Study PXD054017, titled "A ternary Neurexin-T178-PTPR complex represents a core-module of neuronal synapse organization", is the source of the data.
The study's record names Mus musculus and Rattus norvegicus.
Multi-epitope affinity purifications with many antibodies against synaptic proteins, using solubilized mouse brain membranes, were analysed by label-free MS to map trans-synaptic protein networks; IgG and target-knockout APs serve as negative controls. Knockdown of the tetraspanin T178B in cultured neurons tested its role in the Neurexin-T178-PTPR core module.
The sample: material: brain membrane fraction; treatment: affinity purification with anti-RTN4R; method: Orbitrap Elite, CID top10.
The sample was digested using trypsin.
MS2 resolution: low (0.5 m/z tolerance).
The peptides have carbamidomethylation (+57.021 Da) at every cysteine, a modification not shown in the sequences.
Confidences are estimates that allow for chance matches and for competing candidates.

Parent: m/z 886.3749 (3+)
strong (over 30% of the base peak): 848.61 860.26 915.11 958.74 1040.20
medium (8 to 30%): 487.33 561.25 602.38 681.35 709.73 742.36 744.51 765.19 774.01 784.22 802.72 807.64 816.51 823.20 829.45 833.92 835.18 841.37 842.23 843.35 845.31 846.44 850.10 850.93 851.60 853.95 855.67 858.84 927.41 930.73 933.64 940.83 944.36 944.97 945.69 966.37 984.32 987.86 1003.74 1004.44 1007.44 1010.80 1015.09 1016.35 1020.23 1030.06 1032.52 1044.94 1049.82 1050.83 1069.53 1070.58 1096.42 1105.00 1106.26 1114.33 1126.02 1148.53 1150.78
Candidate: [Formyl]-SSCSEYSPSPSLDSEAETLDGGPTR (long shot, 35%); another sequence or form (likely, 65%)
Observed mass: 2656.103 Da
Peak identities:
- 487.33: y5
- 602.38: y6
- 816.51: y8
- 945.69: y9
- 823.20: y16²⁺
- 915.11: y18²⁺
- 958.74: y19²⁺
- 1040.20: y20²⁺
- 742.36: b6
- 561.25: b5-H2O